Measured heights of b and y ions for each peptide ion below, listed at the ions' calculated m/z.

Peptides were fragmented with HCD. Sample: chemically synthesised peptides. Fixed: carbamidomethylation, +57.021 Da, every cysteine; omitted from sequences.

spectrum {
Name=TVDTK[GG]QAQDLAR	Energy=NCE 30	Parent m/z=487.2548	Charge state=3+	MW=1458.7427
M/Z       Relative  ion
1043.559  7         y8
801.421   83        y7
679.855   3         y11^2
673.363   100       y6
659.336   3         b5
630.321   36        y10^2
602.326   70        y5
572.807   21        y9^2
522.283   38        y8^2
474.267   63        y4
429.719   2         b7^2
417.198   3         b4
359.240   34        y3
330.172   2         b5^2
316.150   7         b3
246.156   23        y2
201.123   49        b2
175.119   17        y1
}

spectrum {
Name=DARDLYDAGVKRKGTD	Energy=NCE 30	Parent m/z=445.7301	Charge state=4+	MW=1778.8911
M/Z       Relative  ion
860.495   3         y8
849.374   4         b7
734.347   5         b6
704.405   10        y6
605.315   26        y11^2
576.310   7         y5
571.283   57        b5
555.629   5         y15^3
531.950   5         y14^3
523.783   100       y10^2
466.270   67        y9^2
458.199   33        b4
430.751   30        y8^2
420.209   2         y4
403.879   2         y11^3
402.240   4         y7^2
352.706   2         y6^2
349.524   2         y10^3
343.172   5         b3
311.182   3         y9^3
229.603   6         b4^2
187.071   5         b2
134.045   11        y1
}

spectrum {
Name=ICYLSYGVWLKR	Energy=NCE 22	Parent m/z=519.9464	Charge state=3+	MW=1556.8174
M/Z       Relative  ion
1008.562  2         y8
758.467   2         y6
722.874   48        y11^2
642.859   100       y10^2
602.377   4         y4
561.327   17        y9^2
504.785   11        y8^2
461.269   2         y7^2
437.185   4         b3
416.298   1         y3
379.737   1         y6^2
301.692   3         y4^2
274.122   26        b2
175.119   1         y1
}

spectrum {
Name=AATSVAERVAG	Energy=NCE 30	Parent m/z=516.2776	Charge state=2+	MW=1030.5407
M/Z       Relative  ion
960.511   1         y10
889.474   18        y9
885.479   7         b9
788.426   36        y8
786.410   6         b8
701.394   37        y7
602.326   100       y6
531.289   21        y5
445.241   6         y9^2
443.243   2         b9^2
430.230   3         b5
402.246   11        y4
394.717   1         y8^2
393.709   8         b8^2
351.201   5         y7^2
331.161   3         b4
246.145   1         y3
244.129   14        b3
147.076   8         y2
143.081   19        b2
}

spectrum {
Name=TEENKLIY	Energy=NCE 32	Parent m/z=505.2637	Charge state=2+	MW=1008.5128
M/Z       Relative  ion
908.472   3         y7
828.446   18        b7
779.430   19        y6
715.362   78        b6
650.387   6         y5
602.278   27        b5
536.344   6         y4
474.183   8         b4
360.140   5         b3
358.185   4         b6^2
295.165   12        y2
231.098   51        b2
182.081   100       y1
}

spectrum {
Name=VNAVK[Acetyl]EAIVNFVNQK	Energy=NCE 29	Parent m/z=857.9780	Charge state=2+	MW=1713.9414
M/Z       Relative  ion
1430.800  12        y12
1331.732  73        y11
1161.626  77        y10
1032.584  62        y9
961.547   38        y8
867.493   12        b8
848.462   62        y7
754.409   15        b7
749.394   56        y6
683.372   7         b6
666.370   16        y11^2
635.351   15        y5
554.330   16        b5
488.283   16        y4
389.214   46        y3
384.224   22        b4
285.156   100       b3
214.119   32        b2
147.113   5         y1
}

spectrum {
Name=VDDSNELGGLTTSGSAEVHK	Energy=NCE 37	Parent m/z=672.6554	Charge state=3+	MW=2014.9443
M/Z       Relative  ion
1356.712  10        y14
1243.628  40        y13
1186.606  12        y12
1016.501  55        y10
1000.458  7         b10
915.453   64        y9
887.374   13        b9
814.405   91        y8
727.373   76        y7
670.352   23        y6
660.247   11        b6
622.318   6         y13^2
583.320   21        y5
512.283   16        y4
508.754   6         y10^2
407.706   8         y8^2
383.240   34        y3
364.190   7         y7^2
330.130   13        b3
284.172   100       y2
215.103   55        b2
147.113   19        y1
}

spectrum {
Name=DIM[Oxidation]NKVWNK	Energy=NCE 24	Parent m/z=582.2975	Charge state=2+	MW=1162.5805
M/Z       Relative  ion
935.477   33        y7
717.360   33        b6
524.784   67        y8^2
468.242   100       y7^2
447.235   33        y3
261.156   33        y2
}